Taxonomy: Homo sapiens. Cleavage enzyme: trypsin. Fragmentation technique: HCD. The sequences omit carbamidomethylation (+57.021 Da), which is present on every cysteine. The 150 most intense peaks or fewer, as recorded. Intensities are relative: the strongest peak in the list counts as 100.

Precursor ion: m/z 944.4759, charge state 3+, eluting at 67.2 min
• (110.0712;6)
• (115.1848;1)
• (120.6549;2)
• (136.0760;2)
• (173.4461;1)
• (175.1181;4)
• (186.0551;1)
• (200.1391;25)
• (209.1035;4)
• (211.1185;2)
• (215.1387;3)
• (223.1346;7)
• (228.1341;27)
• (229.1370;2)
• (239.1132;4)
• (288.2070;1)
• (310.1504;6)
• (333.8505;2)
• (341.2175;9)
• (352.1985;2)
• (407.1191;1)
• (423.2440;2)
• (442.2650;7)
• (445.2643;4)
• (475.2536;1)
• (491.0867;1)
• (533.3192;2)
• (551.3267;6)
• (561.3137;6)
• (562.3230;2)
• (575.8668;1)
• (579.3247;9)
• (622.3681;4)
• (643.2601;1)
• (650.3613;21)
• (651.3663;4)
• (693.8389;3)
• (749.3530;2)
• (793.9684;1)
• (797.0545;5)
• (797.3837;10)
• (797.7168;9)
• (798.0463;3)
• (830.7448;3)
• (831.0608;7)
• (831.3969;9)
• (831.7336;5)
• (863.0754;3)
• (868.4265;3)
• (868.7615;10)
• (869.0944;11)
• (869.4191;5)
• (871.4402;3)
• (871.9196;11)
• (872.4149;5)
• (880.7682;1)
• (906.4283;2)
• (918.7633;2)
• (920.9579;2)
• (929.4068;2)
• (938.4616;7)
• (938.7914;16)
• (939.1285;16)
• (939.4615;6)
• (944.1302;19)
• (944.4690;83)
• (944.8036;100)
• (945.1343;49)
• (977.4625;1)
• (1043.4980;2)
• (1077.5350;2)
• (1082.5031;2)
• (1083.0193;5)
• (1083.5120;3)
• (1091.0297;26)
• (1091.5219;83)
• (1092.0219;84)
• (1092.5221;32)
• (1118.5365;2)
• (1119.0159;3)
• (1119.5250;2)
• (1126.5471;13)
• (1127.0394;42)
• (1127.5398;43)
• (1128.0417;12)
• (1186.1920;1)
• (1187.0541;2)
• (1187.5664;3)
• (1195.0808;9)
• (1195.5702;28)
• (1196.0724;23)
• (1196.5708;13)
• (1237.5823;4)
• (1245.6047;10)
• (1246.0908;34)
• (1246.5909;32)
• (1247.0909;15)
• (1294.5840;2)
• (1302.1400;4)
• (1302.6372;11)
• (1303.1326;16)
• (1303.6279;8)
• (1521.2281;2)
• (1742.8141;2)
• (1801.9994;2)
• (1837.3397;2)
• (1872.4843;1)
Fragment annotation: y_1 175.1181; y_3 445.2643; y_3^2 223.1346; y_10^2 693.8389; y_13 1742.8141; y_13^2 871.9196; y_17^2 1091.5219; y_18^2 1127.0394; y_19^2 1195.5702; y_20^2 1246.0908; y_20^3 831.0608; y_21^2 1302.6372; y_21^3 868.7615; b_2 228.1341; b_3 341.2175; b_4 442.2650; b_5 579.3247; b_6 650.3613; y_7-18 906.4283; y_11-18^2 749.3530; y_15-17^2 977.4625; y_17-18^2 1082.5031; y_17-17^2 1083.0193; y_18-17^2 1118.5365; y_19-17^2 1187.0541; y_20-17^2 1237.5823; b_5-18 561.3137; a_2 200.1391; a_5 551.3267; a_6 622.3681; p-18^3 938.4616; p-17^3 938.7914; p^3 944.4690; int HA 209.1035; int TH-28 211.1185; int IT 215.1387; int TH 239.1132; int THA 310.1504; int ITH 352.1985; imm. H 110.0712; imm. Y 136.0760; b_2+i 229.1370; b_6+i 651.3663; y_20^3+i 831.3969; y_20^3+2i 831.7336; y_21^3+i 869.0944; y_13^2+i 872.4149; p-17^3+i 939.1285; p-17^3+2i 939.4615; p^3+i 944.8036; p^3+2i 945.1343; y_17-17^2+i 1083.5120; y_17^2+i 1092.0219; y_17^2+2i 1092.5221; y_18^2+i 1127.5398; y_18^2+2i 1128.0417; y_19^2+i 1196.0724; y_19^2+2i 1196.5708; y_20^2+i 1246.5909; y_20^2+2i 1247.0909; y_21^2+i 1303.1326; y_21^2+2i 1303.6279
Proposed peptide: NIITHAPNLDNIELYWNSYN[+0.9840]NRR
Assignment confidence: more likely than not, 80%
Could also be: NIITHAPNLDNIELYWN[+0.9840]SYNNRR (less likely, 5%)
Protein: Protein NDRG2 (NDRG2, Q9UN36); Residues: 219-241; Precursor neutral mass: 2830.406 Da